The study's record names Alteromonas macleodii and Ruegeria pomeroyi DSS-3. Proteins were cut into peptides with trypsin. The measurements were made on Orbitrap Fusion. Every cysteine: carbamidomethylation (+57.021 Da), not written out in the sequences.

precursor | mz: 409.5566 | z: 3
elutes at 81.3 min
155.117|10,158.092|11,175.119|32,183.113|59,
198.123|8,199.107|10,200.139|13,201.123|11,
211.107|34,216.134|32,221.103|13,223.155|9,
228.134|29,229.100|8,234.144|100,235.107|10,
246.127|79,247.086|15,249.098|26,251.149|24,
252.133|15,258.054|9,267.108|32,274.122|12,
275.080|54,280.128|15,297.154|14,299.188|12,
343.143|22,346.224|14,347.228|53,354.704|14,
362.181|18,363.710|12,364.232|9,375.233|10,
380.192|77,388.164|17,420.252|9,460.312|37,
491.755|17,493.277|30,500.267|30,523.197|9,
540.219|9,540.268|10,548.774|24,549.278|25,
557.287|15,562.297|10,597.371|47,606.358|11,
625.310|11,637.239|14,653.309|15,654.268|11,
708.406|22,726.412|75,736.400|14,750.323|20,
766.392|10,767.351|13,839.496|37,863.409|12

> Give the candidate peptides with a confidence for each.
* LNCIEHLLSK | firm, 99%

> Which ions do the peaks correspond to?
int(LS-H2O) 183.11
a(2) 200.14
int(LS) 201.12
b(2)-NH3 211.11
y(2)-H2O 216.13
int(HL-CO) 223.16
b(2) 228.13
y(2) 234.14
int(CI-CO) 246.13
int(NC-CO) 247.09
int(EH-H2O) 249.10
int(HL) 251.15
int(EH) 267.11
int(CI) 274.12
int(NC) 275.08
y(5) 2+ 299.19
y(3) 347.23
y(6)-H2O 2+ 354.70
int(IEH-H2O) 362.18
y(6) 2+ 363.71
int(HLL) 364.23
int(IEH) 380.19
b(3) 388.16
y(7) 2+ 420.25
y(4) 460.31
y(8)-NH3 2+ 491.76
int(IEHL) 493.28
y(8) 2+ 500.27
int(CIEH) 540.22
y(9)-NH3 2+ 548.77
y(9)-NH3 2+ iso1 549.28
y(9) 2+ 557.29
y(5) 597.37
y(6)-H2O 708.41
y(6) 726.41
b(6)-NH3 750.32
b(6) 767.35
y(7) 839.50
b(7)-NH3 863.41

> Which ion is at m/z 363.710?
The annotation at m/z 363.710 is y(6) 2+, which stands for the last 6 residues (EHLLSK), charge 2+.